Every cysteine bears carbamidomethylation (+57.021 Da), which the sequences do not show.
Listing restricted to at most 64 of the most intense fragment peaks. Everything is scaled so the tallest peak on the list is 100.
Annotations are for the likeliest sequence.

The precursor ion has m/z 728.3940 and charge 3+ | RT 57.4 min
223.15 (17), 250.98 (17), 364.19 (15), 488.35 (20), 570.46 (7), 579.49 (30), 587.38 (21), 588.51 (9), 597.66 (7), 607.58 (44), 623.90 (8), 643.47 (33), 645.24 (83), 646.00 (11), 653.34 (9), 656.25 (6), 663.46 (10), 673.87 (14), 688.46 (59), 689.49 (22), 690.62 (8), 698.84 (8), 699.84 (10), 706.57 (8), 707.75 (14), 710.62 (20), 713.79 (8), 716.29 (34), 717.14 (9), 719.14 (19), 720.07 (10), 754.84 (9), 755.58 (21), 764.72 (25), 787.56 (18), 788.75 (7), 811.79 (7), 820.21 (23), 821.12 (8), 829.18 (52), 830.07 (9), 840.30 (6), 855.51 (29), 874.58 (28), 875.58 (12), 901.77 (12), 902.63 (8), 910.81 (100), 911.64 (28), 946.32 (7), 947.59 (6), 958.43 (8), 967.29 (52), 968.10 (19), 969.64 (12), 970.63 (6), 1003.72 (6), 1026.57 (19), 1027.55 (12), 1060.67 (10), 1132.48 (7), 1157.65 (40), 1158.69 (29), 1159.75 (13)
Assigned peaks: a2 223.15 | b3 364.19 | y4 488.35 | y11^2+ 579.49 | y5 587.38 | y5 M+1 588.51 | y16^3+ 607.58 | y12^2+ 643.47 | y17^3+ 645.24 | b5 656.25 | y6 688.46 | y6 M+1 689.49 | b12^2+ 698.84 | y13^2+ 707.75 | y14-H2O^2+ 755.58 | y14^2+ 764.72 | y7 787.56 | y7 M+1 788.75 | y15^2+ 829.18 | y8 874.58 | y8 M+1 875.58 | y16^2+ 910.81 | y17^2+ 967.29 | y9 1003.72 | b8 1026.57 | b8 M+1 1027.55 | y10 1060.67 | y11 1157.65 | y11 M+1 1158.69
Best candidate: SYLYENKKPGESVTVTVIR (confidence 0.99)
Mass error: -1.5 ppm
Cleavages seen: 14 of 18
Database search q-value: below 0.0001
Protein match: Serine protease HtrA-like (NWMN_1621, A0A0H3K902)
Residues: 368-386
Observed mass: 2182.160 Da
Stretches of unproven order: S1-Y2, T16-R19

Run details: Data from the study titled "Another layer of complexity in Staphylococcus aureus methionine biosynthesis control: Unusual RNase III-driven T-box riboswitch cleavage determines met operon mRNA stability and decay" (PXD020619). Taxonomy: Staphylococcus aureus subsp. aureus str. Newman. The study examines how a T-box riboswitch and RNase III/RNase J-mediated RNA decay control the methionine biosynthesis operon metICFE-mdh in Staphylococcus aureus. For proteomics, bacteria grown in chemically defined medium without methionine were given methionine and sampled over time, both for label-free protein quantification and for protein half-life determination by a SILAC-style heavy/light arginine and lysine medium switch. Experimental condition: strain: Newman; material: cells; medium: chemically defined medium without methionine; treatment: methionine addition after methionine deprivation; dose: 10 mM methionine; time: 240 min after methionine addition; method: Orbitrap Elite, label-free. Protein digestion was performed with trypsin. Precursor fragmentation: CID. Fragment m/z values are accurate only to about 0.5.